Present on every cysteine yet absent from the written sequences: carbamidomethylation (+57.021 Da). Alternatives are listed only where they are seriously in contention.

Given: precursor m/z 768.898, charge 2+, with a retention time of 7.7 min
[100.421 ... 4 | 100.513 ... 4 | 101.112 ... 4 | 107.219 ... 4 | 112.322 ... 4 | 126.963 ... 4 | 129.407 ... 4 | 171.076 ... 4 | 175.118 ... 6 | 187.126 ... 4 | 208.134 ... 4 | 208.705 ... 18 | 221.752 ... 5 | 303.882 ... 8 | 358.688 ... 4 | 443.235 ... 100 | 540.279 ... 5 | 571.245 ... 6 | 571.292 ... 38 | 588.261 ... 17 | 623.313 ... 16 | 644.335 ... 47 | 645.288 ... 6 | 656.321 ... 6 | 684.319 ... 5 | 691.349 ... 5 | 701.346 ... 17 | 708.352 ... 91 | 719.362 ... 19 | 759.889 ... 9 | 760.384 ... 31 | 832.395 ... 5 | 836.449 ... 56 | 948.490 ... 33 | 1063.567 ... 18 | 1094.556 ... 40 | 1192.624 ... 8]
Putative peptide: VGSTENIKHQPGGGR
Confidence: 0.99
Elemental formula: C63H105N23O22; Backbone bonds with an ion: 9 of 14; Stretches of unproven order: G2-T4, P11-G14
Assignments:
443.235: y5
708.352: y7
836.449: y8
1094.556: b10
571.292: y6
948.490: b9-18
760.384: prec-17^2
719.362: y14^2
1063.567: y10
588.261: b6
701.346: b7
759.889: prec-18^2
1192.624: y11
175.118: y1
684.319: b7-17

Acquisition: The material is from Homo sapiens. Proteins were digested with trypsin. Instrument used: Q Exactive. Fragmentation used: HCD.